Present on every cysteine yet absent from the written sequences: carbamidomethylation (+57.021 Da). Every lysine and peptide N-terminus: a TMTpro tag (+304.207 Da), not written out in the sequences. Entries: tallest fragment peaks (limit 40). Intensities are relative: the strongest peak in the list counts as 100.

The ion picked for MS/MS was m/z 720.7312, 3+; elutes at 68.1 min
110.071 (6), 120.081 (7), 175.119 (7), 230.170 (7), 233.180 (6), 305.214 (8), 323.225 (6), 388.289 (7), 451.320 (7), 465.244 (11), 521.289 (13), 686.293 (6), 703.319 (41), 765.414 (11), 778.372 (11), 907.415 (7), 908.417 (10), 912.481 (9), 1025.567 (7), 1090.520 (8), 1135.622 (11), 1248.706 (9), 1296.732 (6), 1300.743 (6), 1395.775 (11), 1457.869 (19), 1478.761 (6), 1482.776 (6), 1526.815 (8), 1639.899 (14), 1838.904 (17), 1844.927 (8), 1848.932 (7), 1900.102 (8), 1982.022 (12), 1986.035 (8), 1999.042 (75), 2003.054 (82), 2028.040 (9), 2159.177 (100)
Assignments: 175.119 (y1), 703.319 (y6), 1135.622 (y7), 1248.706 (y8), 1395.775 (y9), 1526.815 (y10), 1639.899 (y11), 521.289 (b2), 765.414 (b4), 912.481 (b5), 1025.567 (b6), 1457.869 (b7), 686.293 (y6-NH3), 120.081 (imm. F), 305.214 (tag ion)
Potential peptides: {"TDLMFLKPCSPSR": "confident"}
Modifications: only the fixed ones
Theoretical neutral mass: 2159.1728 Da
Share of listed intensity explained: 30%
Bond coverage: 7 of 12
Neutral mass: 2159.172 Da
Order not shown by the fragments: T1-D2, P8-S12

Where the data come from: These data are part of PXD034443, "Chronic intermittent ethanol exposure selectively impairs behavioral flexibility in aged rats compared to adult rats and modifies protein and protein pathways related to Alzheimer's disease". The analysed material came from Rattus norvegicus. Conditions of this sample: material: hippocampus; time: aged (70 weeks old at start); tmt mix: ethanol gavage and water gavage rats; fraction: 19. The digest was prepared with trypsin. The mass spectrometer was Q Exactive HF.